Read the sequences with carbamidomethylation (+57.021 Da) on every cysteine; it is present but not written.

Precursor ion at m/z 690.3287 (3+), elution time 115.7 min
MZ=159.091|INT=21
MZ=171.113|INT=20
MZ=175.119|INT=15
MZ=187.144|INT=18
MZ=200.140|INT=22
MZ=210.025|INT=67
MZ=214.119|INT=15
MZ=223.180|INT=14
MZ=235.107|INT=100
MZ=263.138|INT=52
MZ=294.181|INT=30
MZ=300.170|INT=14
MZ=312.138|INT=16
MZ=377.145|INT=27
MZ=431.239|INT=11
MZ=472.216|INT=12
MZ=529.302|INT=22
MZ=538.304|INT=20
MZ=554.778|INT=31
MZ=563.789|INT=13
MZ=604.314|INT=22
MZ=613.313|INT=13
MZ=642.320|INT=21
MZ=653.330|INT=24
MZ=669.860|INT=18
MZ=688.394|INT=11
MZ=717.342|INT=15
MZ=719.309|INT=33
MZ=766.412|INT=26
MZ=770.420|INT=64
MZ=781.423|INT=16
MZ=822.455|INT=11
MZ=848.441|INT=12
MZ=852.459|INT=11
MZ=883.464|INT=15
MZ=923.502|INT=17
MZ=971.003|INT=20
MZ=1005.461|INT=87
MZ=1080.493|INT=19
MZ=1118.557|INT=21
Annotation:
a2: 235.11
y2: 294.18
b3: 377.15
y5: 653.33
y4: 538.30
y8: 923.50
y6: 781.42
y10-NH3(2+): 563.79
b4-H2O: 472.22
y7: 852.46
Call: DFNLFSSDGYAAKN[Deamidated]LMFK
ID confidence: 90%
Matched intensity: 27%; Bond coverage: 7 of 17; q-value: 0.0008; Order taken from the database: D1-N3, L4-Y10, L15-M16, F17-K18

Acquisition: Sample from Salmo salar. Sample details: material: blood plasma. The proteins underwent trypsin digestion. For these measurements the instrument was Q Exactive.